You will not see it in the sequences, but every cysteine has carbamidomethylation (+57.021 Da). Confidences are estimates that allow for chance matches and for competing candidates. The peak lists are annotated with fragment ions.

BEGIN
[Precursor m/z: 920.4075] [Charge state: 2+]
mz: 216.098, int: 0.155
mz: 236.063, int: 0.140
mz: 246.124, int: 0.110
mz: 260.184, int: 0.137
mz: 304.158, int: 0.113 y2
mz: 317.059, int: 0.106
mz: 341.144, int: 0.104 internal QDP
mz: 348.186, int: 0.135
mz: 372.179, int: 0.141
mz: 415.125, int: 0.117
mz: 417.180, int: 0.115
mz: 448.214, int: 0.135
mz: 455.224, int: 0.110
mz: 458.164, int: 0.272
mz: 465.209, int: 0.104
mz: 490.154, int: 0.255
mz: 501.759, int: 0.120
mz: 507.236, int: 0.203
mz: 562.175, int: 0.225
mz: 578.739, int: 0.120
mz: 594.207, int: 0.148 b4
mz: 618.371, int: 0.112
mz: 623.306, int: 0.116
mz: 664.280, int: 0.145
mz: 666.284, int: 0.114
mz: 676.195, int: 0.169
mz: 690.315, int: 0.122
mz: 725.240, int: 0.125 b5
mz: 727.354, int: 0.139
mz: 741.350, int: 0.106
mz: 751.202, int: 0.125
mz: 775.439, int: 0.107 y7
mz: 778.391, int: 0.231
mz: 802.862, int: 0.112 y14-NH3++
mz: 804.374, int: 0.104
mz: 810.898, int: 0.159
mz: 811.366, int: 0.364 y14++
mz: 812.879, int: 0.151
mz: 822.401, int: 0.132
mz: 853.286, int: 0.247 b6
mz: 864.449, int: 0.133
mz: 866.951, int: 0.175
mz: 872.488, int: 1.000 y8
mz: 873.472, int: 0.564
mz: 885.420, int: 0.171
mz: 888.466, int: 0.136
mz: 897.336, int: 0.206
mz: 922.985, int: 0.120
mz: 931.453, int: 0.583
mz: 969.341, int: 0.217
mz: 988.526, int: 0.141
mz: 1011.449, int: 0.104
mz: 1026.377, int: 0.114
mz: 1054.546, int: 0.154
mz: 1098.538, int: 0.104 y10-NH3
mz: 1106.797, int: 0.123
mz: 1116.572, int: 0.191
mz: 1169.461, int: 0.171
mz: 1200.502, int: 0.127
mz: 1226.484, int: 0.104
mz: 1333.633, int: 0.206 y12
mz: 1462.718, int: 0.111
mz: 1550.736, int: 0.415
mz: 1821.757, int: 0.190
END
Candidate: W[Dioxidation]CQSMQDPSASLLER
Confidence: good
PTMs: dioxidation on W1
Explained intensity: 23%
Bonds covered: 8 of 14
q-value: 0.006
Protein: Peroxisomal carnitine O-octanoyltransferase (Crot, Q9DC50)
Protein's organism: Mus musculus
Neutral mass: 1838.800 Da
Stretches of unproven order: C2-Q3, S9-L13, E14-R15

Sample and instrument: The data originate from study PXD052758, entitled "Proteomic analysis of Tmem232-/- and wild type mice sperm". The origin of the sample is Mus musculus. Experimental condition: material: sperm from caudal epididymis; time: 8 weeks old; multiplexed genotypes: Tmem232 knockout and wild type. Digest: trypsin. The spectra were recorded on timsTOF Pro. Fragments with a clear isotope pattern were recalculated as singly charged ions.